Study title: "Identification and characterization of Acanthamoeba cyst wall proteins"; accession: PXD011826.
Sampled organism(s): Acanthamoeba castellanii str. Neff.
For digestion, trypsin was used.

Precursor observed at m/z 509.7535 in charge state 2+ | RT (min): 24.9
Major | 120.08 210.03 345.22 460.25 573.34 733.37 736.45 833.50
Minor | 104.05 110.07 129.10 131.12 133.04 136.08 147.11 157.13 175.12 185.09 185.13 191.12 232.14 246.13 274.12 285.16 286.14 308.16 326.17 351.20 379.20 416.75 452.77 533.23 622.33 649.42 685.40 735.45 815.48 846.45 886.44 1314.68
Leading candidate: GDLC(cam)IDIGR (0.99)
Mods: carbamidomethylation on C4
Calculated mass: 1017.4913 Da
Mass error: +1.1 ppm
Backbone bonds with an ion: 7 of 8
Source protein: Nucleoside diphosphate kinase (ACA1_218640, L8GQE5)
Position in protein: 188-196
Taxon: Acanthamoeba castellanii
Peaks accounted for: 175.12 = y1+; 232.14 = y2+; 345.22 = y3+; 460.25 = y4+; 573.34 = y5+; 733.37 = y6+; 846.45 = y7+; 286.14 = b3+; 133.04 = imm C(cam)